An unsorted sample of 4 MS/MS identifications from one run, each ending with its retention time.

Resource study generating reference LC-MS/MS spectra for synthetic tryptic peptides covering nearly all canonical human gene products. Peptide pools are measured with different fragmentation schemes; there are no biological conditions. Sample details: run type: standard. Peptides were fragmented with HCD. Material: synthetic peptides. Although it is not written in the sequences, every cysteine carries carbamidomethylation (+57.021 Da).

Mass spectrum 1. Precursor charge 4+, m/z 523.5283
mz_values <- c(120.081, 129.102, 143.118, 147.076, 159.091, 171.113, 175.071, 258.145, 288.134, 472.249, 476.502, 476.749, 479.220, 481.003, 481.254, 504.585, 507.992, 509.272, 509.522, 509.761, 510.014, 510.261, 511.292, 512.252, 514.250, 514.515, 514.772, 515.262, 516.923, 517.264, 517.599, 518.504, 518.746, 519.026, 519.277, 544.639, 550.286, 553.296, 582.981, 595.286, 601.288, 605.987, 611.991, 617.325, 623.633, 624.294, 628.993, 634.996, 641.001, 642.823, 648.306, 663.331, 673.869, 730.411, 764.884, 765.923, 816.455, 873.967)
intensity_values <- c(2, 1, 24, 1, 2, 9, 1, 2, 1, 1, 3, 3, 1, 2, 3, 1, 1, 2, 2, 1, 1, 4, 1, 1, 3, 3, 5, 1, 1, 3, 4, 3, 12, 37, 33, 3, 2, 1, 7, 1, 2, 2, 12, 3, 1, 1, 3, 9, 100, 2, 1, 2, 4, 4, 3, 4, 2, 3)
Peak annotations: 129.102: y1-H2O | 143.118: a2 | 147.076: internal SS-CO | 171.113: b2 | 175.071: internal SS | 258.145: b3 | 481.003: y17++++ | 481.254: y17++++ isotope | 509.272: y18++++ | 509.522: y18++++ isotope | 519.026: parent-H2O++++ | 519.277: parent-NH3++++ | 544.639: y14+++ | 550.286: internal QHQR | 553.296: y9++ | 582.981: y15+++ | 605.987: b17+++ | 611.991: y16+++ | 617.325: y10++ | 641.001: y17+++ | 673.869: y11++ | 730.411: y12++ | 765.923: y13++ | 816.455: y14++ | 873.967: y15++
Possible peptides: {"GLSSDTALIQHQRIHTGEK": "secure"}
Eluted at 25.1 min

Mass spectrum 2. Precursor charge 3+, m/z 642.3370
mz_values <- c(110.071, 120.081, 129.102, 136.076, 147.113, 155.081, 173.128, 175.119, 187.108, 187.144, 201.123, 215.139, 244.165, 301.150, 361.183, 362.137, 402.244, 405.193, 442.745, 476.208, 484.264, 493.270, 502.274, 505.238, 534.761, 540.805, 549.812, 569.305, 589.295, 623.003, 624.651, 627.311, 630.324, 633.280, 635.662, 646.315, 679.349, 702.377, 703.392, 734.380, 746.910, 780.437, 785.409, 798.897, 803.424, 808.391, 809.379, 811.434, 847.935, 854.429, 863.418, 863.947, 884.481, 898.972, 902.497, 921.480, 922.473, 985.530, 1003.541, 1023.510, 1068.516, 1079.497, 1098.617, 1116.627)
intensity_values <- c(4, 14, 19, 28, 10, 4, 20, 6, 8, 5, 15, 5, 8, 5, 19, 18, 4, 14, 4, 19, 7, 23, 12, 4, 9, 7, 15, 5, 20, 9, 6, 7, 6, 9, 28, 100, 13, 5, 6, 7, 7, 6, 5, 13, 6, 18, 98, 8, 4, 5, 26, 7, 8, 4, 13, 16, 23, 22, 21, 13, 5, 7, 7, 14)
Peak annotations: 136.076: immonium Y | 173.128: internal VT-CO | 175.119: y1 | 187.144: internal TL-CO | 201.123: internal VT | 215.139: internal TL | 301.150: b4 | 361.183: y3 | 405.193: y7++ | 442.745: b10-H2O++ | 476.208: y4 | 493.270: b11-H2O++ | 502.274: b11++ | 549.812: b12-H2O++ | 589.295: y5 | 646.315: y6 | 702.377: b8 | 785.409: b9-H2O | 803.424: b9 | 809.379: y7 | 884.481: b10-H2O | 898.972: y17++ | 902.497: b10 | 985.530: b11-H2O | 1003.541: b11 | 1023.510: y9 | 1098.617: b12-H2O | 1116.627: b12
Possible peptides: {"GAATSSKVTVTLYGLDGER": "secure"}
Eluted at 36.8 min

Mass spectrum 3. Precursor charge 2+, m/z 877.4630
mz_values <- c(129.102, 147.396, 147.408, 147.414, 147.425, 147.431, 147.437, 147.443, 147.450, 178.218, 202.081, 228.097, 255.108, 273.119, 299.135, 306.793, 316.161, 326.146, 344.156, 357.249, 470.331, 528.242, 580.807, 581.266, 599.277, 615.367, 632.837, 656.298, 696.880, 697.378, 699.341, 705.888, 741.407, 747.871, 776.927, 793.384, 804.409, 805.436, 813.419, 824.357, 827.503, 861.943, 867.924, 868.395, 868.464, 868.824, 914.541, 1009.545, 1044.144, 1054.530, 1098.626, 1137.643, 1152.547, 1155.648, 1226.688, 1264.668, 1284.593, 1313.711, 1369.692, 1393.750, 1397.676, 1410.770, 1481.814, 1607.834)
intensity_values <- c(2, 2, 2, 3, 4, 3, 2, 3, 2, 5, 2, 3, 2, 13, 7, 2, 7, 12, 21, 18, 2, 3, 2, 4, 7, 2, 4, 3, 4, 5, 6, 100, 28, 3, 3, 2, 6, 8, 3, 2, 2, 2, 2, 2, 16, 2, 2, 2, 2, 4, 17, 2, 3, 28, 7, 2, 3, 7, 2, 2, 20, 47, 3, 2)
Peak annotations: 129.102: y1-H2O | 202.081: b3 | 255.108: b4-H2O | 273.119: b4 | 316.161: a5 | 326.146: b5-H2O | 344.156: b5 | 357.249: y3 | 470.331: y4 | 528.242: b7 | 581.266: b8-H2O | 599.277: b8 | 656.298: b9 | 696.880: y14-H2O++ | 697.378: y14-NH3++ | 699.341: b16++ | 705.888: y14++ | 741.407: y15++ | 747.871: b17++ | 776.927: y16++ | 804.409: b18++ | 805.436: y17++ | 827.503: y7 | 868.464: parent-H2O++ | 914.541: y8 | 1098.626: y10 | 1137.643: y11-H2O | 1155.648: y11 | 1226.688: y12 | 1284.593: b15 | 1313.711: y13 | 1393.750: y14-NH3 | 1397.676: b16 | 1410.770: y14 | 1481.814: y15
Possible peptides: {"SGGAAPSAGPSSSNRLPLK": "secure"}
Eluted at 24.4 min

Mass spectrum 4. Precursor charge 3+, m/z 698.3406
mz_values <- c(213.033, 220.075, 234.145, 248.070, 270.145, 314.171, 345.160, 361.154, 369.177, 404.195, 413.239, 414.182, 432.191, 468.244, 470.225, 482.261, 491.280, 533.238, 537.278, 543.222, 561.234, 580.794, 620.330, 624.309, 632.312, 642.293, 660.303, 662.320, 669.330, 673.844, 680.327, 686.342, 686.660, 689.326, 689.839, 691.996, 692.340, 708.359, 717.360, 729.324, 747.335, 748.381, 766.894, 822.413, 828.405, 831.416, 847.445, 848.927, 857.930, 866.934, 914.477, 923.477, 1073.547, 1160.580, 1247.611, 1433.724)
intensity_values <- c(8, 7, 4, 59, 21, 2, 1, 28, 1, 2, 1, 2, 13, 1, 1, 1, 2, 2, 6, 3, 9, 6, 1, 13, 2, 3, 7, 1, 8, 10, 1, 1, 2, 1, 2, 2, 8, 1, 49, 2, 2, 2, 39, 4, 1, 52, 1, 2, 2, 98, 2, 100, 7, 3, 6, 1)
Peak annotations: 220.075: a2 | 234.145: y2 | 248.070: b2 | 314.171: internal LAE | 345.160: internal CLA | 361.154: b3 | 404.195: a4 | 413.239: internal LAEV | 414.182: b4-H2O | 432.191: b4 | 491.280: y4 | 533.238: a5 | 537.278: y9++ | 543.222: b5-H2O | 561.234: b5 | 580.794: y10++ | 620.330: y5 | 624.309: y11++ | 642.293: b6-H2O | 660.303: b6 | 669.330: y18+++ | 673.844: y12++ | 692.340: parent-H2O+++ | 708.359: y13-H2O++ | 717.360: y13++ | 729.324: b7-H2O | 747.335: b7 | 748.381: y6 | 766.894: y14++ | 822.413: y15-H2O++ | 831.416: y15++ | 847.445: y7 | 857.930: y16-H2O++ | 866.934: y16++ | 914.477: y17-H2O++ | 923.477: y17++ | 1073.547: y9 | 1160.580: y10 | 1247.611: y11 | 1433.724: y13
Possible peptides: {"SCLAEVSVSSPEVQEKESK": "secure"}
Eluted at 29.0 min